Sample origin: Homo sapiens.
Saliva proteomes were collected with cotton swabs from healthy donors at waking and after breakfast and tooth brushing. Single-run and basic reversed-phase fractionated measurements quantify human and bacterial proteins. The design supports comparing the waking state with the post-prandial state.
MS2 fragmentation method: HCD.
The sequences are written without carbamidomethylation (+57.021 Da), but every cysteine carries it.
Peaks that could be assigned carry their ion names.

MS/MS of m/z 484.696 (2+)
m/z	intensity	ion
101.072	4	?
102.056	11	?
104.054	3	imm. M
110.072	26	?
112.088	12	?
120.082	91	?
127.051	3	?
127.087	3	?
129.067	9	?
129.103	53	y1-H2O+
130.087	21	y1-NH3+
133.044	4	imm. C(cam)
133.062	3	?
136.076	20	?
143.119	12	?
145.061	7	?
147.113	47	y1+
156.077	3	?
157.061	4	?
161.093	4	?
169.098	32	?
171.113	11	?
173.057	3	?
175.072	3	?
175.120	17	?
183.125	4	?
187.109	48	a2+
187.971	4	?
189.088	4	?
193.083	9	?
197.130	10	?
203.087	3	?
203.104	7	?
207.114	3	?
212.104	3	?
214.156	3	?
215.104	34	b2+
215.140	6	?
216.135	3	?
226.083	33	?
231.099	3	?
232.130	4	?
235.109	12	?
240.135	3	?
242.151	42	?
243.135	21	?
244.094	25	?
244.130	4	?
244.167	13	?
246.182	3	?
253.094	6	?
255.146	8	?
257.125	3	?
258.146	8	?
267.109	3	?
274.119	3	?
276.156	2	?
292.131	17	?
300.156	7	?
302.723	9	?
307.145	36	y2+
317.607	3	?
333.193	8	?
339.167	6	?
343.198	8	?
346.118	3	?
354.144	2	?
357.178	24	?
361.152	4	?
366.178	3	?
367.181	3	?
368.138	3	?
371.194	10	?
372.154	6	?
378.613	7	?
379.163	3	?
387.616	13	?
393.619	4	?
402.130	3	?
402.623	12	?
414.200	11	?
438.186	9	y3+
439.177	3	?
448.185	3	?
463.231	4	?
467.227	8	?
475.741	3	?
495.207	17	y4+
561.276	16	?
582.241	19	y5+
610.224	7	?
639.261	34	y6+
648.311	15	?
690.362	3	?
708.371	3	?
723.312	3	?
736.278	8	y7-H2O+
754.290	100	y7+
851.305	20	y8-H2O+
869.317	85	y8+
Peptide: VDN(deam)GSGMCK [99%]
Formula: C36H61N11O16S2
Matched intensity: 41%
Cleavages seen: 8 of 8
Measured neutral mass: 967.377 Da
Order taken from the database: none